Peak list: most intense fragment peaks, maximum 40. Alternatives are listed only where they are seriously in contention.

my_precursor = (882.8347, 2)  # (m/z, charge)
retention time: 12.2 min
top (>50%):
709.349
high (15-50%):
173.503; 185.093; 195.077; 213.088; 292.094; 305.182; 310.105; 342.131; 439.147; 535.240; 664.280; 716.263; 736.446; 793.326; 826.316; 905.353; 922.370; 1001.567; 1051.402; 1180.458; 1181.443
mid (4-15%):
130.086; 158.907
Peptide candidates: {"NPDEEEEEEEDDGTK": "99%"}
Modified residues: none
Error: +3.1 ppm
Explained intensity: 55%
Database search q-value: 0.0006
Order not shown by the fragments: N1-E5, G13-K15
Fragment assignments:
y9 1051.402
y3 305.182
y10 1180.458
y8 922.370
y6 664.280
PD-CO internal 185.093
y7 793.326
y5 535.240
PD internal 213.088
y8-NH3 905.353
b4-NH3 439.147
b3-NH3 310.105
b2-NH3 195.077
PDE internal 342.131
y1-NH3 130.086

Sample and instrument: Peptides were produced with trypsin as the protease. Fragmentation by HCD.